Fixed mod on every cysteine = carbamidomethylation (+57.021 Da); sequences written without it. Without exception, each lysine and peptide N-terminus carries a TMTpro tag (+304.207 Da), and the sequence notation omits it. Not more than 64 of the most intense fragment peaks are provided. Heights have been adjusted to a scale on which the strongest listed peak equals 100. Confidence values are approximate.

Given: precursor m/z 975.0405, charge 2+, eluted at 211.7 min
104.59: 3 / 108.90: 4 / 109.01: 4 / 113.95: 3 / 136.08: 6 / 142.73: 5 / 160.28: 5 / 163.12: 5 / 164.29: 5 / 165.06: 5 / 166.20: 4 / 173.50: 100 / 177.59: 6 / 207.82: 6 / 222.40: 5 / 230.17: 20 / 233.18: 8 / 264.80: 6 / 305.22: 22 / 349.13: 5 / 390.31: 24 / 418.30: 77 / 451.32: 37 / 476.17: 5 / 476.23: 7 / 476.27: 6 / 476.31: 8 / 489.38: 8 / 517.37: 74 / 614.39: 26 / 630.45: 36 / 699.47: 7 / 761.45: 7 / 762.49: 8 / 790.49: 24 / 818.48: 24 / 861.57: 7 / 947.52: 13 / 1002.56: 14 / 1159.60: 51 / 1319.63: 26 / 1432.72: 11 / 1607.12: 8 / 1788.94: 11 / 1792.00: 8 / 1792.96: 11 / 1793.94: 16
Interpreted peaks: 451.32 (y1), 614.39 (y2), 761.45 (y3), 818.48 (y4), 947.52 (y5), 1159.60 (y7), 1319.63 (y8), 1432.72 (y9), 418.30 (b1), 517.37 (b2), 630.45 (b3), 790.49 (b4), 1002.56 (b6), 390.31 (a1), 489.38 (a2), 762.49 (a4), 136.08 (imm. Y), 305.22 (tag ion)
Proposed peptide: LVICPDEGFYK (0.99)
Modifications: only the fixed ones
Chemical formula: C78[13C]14H143N15[15N]4O24S
Calculated mass: 1948.0625 Da
Precursor error: +2.0 ppm
Matched intensity: 63%
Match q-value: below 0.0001
Species: Mus musculus
Neutral mass: 1948.066 Da

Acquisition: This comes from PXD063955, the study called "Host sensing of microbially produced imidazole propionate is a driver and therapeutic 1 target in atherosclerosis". Species of origin: Mus musculus. Cleaved with trypsin. Fragmentation: HCD; instrument: Orbitrap Fusion.